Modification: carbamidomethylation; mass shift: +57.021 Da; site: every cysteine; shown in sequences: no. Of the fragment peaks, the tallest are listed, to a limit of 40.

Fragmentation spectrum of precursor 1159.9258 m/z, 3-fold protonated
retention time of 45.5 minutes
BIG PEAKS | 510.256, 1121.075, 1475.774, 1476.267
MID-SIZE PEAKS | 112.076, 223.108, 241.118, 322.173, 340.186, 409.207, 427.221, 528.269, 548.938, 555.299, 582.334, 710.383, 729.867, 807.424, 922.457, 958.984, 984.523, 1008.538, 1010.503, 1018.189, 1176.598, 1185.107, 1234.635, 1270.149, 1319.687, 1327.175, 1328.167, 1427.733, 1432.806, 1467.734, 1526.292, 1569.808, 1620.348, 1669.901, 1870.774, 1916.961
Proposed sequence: [Acetyl]-PTVSTPTVNAVQPGAVGPSNELPGMSGRGAQLFAK
Estimated confidence: 90%
PTMs: acetylation on the N-terminus; Calculated monoisotopic mass: 3476.7722 Da; Matched intensity: 83%; Bonds covered: 13 of 34; Protein: Synaptopodin-2 (SYNPO2, Q9UMS6); Position in protein: 844-878; Protein's organism: Homo sapiens; Measured neutral mass: 3476.756 Da; Residues the ladder does not order: P1-T2, P6-V8, P13-A15, G17-N20, E21-L22, P23-K35
Matched peaks:
m/z 112.08: a1
m/z 223.11: b2-H2O
m/z 241.12: b2
m/z 322.17: b3-H2O
m/z 340.19: b3
m/z 409.21: b4-H2O
m/z 427.22: b4
m/z 510.26: b5-H2O
m/z 528.27: b5
m/z 807.42: b8-H2O
m/z 922.46: b9-NH3
m/z 958.98: y19 2+
m/z 1008.54: y20 2+
m/z 1010.50: b10
m/z 1121.08: y23 2+
m/z 1176.60: y24-NH3 2+
m/z 1185.11: y24 2+
m/z 1234.64: y25 2+
m/z 1270.15: y26 2+
m/z 1319.69: y13
m/z 1327.18: y27 2+
m/z 1427.73: b30-H2O 2+
m/z 1475.77: y30 2+
m/z 1476.27: y30 2+ isotope
m/z 1526.29: y31 2+
m/z 1569.81: y32 2+
m/z 1916.96: b20

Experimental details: Sampled organism(s): Homo sapiens. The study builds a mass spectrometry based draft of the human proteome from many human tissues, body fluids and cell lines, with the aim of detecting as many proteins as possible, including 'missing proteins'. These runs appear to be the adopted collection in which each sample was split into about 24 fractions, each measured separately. Cleaved with trypsin. Peptide fragmentation: HCD.